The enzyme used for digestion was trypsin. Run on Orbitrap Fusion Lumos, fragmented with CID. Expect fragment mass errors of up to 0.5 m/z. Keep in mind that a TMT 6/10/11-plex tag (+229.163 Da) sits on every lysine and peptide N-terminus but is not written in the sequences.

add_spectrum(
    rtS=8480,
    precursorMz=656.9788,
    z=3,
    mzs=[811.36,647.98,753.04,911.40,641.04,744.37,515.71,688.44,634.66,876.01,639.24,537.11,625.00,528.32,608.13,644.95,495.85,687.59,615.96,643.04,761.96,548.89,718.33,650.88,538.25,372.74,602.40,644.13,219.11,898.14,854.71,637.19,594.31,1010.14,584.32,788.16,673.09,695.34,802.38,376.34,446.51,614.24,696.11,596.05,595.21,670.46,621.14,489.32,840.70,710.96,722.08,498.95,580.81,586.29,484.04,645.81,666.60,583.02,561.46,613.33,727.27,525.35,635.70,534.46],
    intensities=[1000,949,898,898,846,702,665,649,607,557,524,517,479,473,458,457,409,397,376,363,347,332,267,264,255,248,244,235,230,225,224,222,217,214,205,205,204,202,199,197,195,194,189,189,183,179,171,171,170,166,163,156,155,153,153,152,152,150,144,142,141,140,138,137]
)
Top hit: SQDLASQAEESFVEAE
Reliability: 90%
Elemental formula: C80[13C]4H130N19[15N]O34
Calculated mass: 1967.9163 Da
Intensity explained: 32%
Bond coverage: 8 of 15
Observed mass: 1967.915 Da
Order taken from the database: S1-A5, S6-A8
Peak annotations:
y2: 219.11
y5: 594.31
b5: 744.37
b8++: 515.71
b10++: 644.95
b11++: 688.44
b12++: 761.96
b13++: 811.36
b14++: 876.01
b15++: 911.40
b12-H2O++: 753.04